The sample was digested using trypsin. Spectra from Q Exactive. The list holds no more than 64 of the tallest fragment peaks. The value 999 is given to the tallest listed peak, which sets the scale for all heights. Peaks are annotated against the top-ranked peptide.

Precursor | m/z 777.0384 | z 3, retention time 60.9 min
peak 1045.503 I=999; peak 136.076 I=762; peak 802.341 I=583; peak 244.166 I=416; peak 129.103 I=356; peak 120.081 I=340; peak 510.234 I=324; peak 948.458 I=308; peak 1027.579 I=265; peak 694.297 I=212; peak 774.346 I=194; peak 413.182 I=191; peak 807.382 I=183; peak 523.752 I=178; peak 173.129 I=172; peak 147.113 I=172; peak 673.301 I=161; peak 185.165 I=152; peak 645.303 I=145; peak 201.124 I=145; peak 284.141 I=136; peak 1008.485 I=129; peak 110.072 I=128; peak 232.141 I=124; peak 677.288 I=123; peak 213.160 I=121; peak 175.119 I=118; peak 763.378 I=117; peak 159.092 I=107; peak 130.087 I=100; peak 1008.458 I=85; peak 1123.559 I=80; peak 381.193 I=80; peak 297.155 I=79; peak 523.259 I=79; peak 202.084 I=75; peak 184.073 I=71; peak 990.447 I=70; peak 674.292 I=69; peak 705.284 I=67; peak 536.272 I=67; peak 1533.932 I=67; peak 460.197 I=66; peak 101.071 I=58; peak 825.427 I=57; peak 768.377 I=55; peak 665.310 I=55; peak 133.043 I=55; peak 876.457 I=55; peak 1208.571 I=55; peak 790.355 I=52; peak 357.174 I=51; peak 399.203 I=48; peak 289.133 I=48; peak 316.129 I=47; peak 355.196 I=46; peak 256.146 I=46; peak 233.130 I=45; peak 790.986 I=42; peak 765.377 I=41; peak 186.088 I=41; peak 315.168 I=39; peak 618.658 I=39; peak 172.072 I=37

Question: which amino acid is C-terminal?
K (lysine).

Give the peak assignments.
120.081: imm(F) | 129.103: y1-H2O | 130.087: y1-NH3 | 133.043: a1 | 136.076: imm(Y) | 147.113: y1 | 159.092: imm(W) | 172.072: int GN | 173.129: int SI-CO | 184.073: int NS-H2O | 201.124: int SI | 202.084: int NS | 244.166: y2 | 256.146: int PW-CO | 284.141: int PW | 289.133: b2 | 297.155: int SIN-H2O | 315.168: int SIN | 316.129: int WE | 355.196: y3-H2O | 381.193: int PPW | 413.182: int PWE | 460.197: b4 | 510.234: int PPWE | 523.259: y8²⁺ | 536.272: y4 | 665.310: y5 | 673.301: int PPWEY | 694.297: b6 | 705.284: int PWEYE | 790.355: b7-NH3 | 802.341: int PPWEYE | 807.382: b7 | 948.458: y7 | 990.447: b9-H2O | 1008.458: b9 | 1045.503: y8 | 1208.571: y9

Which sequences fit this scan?
C[Carbamidomethyl]KGNFSINSIYPPWEYEPK
How sure: 99%

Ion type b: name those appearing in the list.
b2, b4, b6, b7 and b9.

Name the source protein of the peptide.
Cytosol non-specific dipeptidase (FUT82_00095, A0AAE6IR28, Treponema phagedenis), residues 382 to 400 (other genes whose proteins hold it: 1).

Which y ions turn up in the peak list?
y1, y2, y4, y5, y7, y8 and y9.

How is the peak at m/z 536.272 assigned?
The ion observed at m/z 536.272 is y4. It represents the last 4 residues (YEPK), charge 1+.